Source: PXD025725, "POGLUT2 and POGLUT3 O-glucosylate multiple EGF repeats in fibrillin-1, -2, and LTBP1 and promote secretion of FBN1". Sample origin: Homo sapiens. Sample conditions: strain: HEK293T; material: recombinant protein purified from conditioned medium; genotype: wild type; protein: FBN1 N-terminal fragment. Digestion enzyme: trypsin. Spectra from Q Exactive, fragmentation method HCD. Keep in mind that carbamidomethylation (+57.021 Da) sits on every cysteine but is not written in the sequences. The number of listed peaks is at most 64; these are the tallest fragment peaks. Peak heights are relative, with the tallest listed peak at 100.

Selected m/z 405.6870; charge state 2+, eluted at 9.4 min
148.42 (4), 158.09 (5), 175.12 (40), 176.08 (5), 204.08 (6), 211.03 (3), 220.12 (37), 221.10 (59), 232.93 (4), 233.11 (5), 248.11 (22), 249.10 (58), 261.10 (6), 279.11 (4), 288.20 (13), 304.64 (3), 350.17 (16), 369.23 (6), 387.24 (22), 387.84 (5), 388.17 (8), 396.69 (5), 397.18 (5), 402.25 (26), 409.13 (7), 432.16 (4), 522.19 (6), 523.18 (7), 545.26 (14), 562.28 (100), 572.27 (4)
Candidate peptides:
1. (-17.03)-QHVAGCR 65%
Observed mass: 809.359 Da
Marked peaks: y1-NH3+ at 158.09, y1+ at 175.12, a2+ at 221.10, b2+ at 249.10, y6++ at 350.17, precursor-H2O++ at 396.69, precursor-NH3++ at 397.18, y5-NH3+ at 545.26, y5+ at 562.28